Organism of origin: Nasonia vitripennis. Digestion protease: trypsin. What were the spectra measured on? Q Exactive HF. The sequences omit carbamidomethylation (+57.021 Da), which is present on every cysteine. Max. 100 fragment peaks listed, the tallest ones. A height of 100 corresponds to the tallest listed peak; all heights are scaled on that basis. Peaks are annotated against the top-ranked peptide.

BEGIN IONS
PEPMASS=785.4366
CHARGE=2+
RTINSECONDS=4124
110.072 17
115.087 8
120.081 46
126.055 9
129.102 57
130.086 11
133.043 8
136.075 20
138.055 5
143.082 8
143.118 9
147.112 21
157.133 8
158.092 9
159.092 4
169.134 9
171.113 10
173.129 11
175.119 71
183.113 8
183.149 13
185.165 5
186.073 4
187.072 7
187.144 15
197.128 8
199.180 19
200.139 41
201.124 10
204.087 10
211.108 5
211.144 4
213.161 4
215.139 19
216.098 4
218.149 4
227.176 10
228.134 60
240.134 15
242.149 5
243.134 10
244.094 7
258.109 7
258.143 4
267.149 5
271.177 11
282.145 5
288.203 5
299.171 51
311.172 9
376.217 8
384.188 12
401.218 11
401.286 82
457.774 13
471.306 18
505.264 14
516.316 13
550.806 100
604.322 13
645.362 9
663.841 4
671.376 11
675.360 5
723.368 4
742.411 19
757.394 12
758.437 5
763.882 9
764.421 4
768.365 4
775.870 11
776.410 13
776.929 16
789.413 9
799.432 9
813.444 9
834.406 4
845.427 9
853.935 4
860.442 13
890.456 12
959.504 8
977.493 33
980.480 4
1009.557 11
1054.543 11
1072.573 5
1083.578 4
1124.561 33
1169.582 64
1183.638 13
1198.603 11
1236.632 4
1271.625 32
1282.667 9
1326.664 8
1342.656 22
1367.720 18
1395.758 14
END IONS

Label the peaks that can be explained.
[(175.119, "y1+ +R"), (288.203, "y2+ +L"), (401.286, "y3+ +L"), (516.316, "y4+ +D"), (645.362, "y5+ +E"), (758.437, "y6+ +I"), (457.774, "y7++ +R"), (550.806, "y9++ +GE"), (227.176, "b2+ +LL"), (1054.543, "b9+"), (1169.582, "b10+ +D"), (1282.667, "b11+ +L"), (1395.758, "b12+ +L"), (158.092, "y1-NH3+"), (271.177, "y2-NH3+"), (1083.578, "y9-NH3+"), (1198.603, "y10-NH3+"), (1326.664, "y11-NH3+"), (663.841, "y11-NH3++"), (199.180, "a2+"), (776.929, "precursor-NH3++")]

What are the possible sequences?
LLQDGERIEDLLR [0.99]

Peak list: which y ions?
y1, y2, y3, y4, y5, y6, y7 and y9.